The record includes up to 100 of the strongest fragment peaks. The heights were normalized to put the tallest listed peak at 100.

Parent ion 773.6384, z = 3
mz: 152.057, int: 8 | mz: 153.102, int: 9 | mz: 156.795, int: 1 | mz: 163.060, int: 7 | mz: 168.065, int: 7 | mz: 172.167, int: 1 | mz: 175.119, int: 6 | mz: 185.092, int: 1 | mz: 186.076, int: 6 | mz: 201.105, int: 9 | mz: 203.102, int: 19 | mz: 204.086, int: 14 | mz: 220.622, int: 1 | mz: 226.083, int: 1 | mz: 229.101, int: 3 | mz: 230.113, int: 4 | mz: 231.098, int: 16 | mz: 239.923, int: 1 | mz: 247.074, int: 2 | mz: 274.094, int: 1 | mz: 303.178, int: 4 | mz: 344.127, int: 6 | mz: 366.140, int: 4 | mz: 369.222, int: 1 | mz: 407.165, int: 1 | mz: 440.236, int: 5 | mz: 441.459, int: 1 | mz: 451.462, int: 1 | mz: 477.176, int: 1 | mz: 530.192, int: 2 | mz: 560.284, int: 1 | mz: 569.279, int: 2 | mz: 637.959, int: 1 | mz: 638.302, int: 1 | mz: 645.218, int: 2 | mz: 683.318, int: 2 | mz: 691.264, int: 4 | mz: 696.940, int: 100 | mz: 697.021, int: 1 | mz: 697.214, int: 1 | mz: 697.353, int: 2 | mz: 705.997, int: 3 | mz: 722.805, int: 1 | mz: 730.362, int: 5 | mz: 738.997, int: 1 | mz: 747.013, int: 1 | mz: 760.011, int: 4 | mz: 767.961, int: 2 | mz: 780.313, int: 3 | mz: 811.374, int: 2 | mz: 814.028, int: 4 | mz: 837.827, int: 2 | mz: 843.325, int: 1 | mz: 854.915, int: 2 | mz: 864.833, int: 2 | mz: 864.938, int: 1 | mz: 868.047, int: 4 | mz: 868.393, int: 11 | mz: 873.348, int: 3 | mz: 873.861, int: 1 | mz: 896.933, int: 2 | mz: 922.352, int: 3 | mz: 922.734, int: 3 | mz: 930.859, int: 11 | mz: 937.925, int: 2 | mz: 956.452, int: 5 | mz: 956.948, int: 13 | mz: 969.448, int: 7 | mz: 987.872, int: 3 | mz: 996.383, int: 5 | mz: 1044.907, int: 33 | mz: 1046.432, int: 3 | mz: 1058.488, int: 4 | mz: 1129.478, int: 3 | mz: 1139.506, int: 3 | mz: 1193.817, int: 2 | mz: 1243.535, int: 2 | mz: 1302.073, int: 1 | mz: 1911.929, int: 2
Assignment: TEPMDADDSNNC(cam)TGQNEHQR (prob. 99%)
Formula: C87H135N31O40S2
Monoisotopic mass: 2317.8924 Da
Mass error: +0.4 ppm
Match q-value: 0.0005
Precursor neutral mass: 2317.893 Da
Stretches of unproven order: T1-E2, S9-N11
Ions assigned:
m/z 175.119: y1
m/z 203.102: a2
m/z 220.622: y3^2
m/z 231.098: b2
m/z 303.178: y2
m/z 344.127: internal PMD
m/z 440.236: y3
m/z 530.192: internal PMDAD
m/z 569.279: y4
m/z 645.218: internal PMDADD
m/z 683.318: y5
m/z 696.940: y18^3
m/z 722.805: y12^2
m/z 767.961: prec-17^3
m/z 780.313: y13^2
m/z 811.374: y6
m/z 837.827: y14^2
m/z 864.833: y15-17^2
m/z 868.393: y7
m/z 873.348: y15^2
m/z 922.352: y16-17^2
m/z 930.859: y16^2
m/z 969.448: y8
m/z 987.872: y17-17^2
m/z 996.383: y17^2
m/z 1044.907: y18^2
m/z 1129.478: y9

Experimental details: Proteolytic enzyme: trypsin. Ion dissociation was performed by HCD.